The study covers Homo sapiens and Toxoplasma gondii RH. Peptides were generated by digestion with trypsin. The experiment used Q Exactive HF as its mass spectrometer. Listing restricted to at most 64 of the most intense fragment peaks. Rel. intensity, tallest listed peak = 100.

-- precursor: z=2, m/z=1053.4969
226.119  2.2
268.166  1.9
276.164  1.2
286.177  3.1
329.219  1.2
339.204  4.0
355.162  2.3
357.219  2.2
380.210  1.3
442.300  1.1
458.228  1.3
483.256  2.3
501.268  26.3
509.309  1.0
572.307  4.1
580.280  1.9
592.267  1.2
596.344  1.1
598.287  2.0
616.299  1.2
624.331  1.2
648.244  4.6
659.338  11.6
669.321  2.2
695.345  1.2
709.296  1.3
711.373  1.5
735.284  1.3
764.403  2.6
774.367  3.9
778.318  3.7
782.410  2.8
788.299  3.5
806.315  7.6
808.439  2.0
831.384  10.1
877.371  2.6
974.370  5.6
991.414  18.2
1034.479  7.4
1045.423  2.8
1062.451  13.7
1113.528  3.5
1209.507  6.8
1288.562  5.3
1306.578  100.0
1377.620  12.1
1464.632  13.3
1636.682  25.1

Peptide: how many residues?
Number of residues: 21.

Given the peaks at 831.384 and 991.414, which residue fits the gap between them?
The interval measures 160.030 and matches cysteine (C) with carbamidomethylation, residue mass 160.031.

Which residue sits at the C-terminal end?
The residue is lysine (K).

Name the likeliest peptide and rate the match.
- LATALGDSAPFAC[+57.0215]GDSAPQEK, 99%

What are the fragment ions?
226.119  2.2 [internal PQ]
268.166  1.9 [b3-18]
276.164  1.2 [n/a]
286.177  3.1 [b3]
329.219  1.2 [a4]
339.204  4.0 [b4-18]
355.162  2.3 [internal PQE]
357.219  2.2 [b4]
380.210  1.3 [n/a]
442.300  1.1 [n/a]
458.228  1.3 [n/a]
483.256  2.3 [y4-18]
501.268  26.3 [y4]
509.309  1.0 [b6-18]
572.307  4.1 [y5]
580.280  1.9 [n/a]
592.267  1.2 [n/a]
596.344  1.1 [n/a]
598.287  2.0 [n/a]
616.299  1.2 [n/a]
624.331  1.2 [b7-18]
648.244  4.6 [internal PFAC[+57.0215]GD]
659.338  11.6 [y6]
669.321  2.2 [n/a]
695.345  1.2 [n/a]
709.296  1.3 [n/a]
711.373  1.5 [b8-18]
735.284  1.3 [n/a]
764.403  2.6 [n/a]
774.367  3.9 [y7]
778.318  3.7 [n/a]
782.410  2.8 [b9-18]
788.299  3.5 [n/a]
806.315  7.6 [n/a]
808.439  2.0 [n/a]
831.384  10.1 [y8]
877.371  2.6 [n/a]
974.370  5.6 [n/a]
991.414  18.2 [y9]
1034.479  7.4 [n/a]
1045.423  2.8 [y10-17]
1062.451  13.7 [y10]
1113.528  3.5 [n/a]
1209.507  6.8 [y11]
1288.562  5.3 [y12-18]
1306.578  100.0 [y12]
1377.620  12.1 [y13]
1464.632  13.3 [y14]
1636.682  25.1 [y16]

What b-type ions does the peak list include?
b3 and b4.

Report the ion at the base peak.
The peak at m/z 1306.578 is y12: the last 12 residues (PFACGDSAPQEK), charge 1+.